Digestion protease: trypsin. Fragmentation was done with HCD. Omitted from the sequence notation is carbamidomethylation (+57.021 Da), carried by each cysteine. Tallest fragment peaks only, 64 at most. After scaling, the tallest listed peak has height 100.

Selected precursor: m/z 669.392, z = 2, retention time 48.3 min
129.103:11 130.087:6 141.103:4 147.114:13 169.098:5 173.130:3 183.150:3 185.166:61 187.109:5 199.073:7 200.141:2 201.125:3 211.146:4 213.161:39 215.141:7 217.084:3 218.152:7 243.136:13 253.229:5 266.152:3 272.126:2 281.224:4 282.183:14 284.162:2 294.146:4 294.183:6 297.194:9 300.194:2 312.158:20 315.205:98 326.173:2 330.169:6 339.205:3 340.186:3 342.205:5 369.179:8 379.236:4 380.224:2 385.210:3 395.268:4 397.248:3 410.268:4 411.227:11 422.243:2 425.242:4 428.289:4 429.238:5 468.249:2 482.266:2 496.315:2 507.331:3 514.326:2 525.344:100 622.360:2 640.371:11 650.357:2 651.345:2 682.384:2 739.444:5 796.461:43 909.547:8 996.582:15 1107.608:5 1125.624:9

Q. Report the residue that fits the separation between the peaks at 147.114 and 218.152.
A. Subtraction gives 71.038, which matches the residue mass of alanine (A) (71.037).

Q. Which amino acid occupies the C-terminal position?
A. Lysine, i.e. K.

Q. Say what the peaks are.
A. 147.114 y1 +K | 218.152 y2 +A | 315.205 y3 +P | 428.289 y4 +L | 525.344 y5 +P | 640.371 y6 +D | 739.444 y7 +V | 796.461 y8 +G | 909.547 y9 +I | 996.582 y10 +S | 1125.624 y11 +Q(deam) | 213.161 b2 +VL | 342.205 b3 +Q(deam) | 429.238 b4 +S | 129.103 y1-H2O | 130.087 y1-NH3 | 200.141 y2-H2O | 201.125 y2-NH3 | 297.194 y3-H2O | 622.360 y6-H2O | 1107.608 y11-H2O | 411.227 b4-H2O | 185.166 a2 | 141.103 int. PA-CO | 169.098 int. PA | 183.150 int. PL-CO | 199.073 int. Q(deam)S-H2O | 211.146 int. PL | 215.141 int. LQ(deam)-CO | 217.084 int. Q(deam)S | 243.136 int. LQ(deam) | 272.126 int. GVD | 282.183 int. LPA | 312.158 int. VDP | 326.173 int. DPL | 330.169 int. LQ(deam)S | 369.179 int. GVDP | 379.236 int. PLPA | 385.210 int. IGVD | 425.242 int. VDPL

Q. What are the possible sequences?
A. VLQ(deam)SIGVDPLPAK, 99%

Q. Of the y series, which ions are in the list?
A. y1, y2, y3, y4, y5, y6, y7, y8, y9, y10 and y11.

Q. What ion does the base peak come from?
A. The peak at m/z 525.344 is assigned to y5, which represents the last 5 residues (PLPAK), charge 1+.

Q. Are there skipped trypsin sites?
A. No site was missed.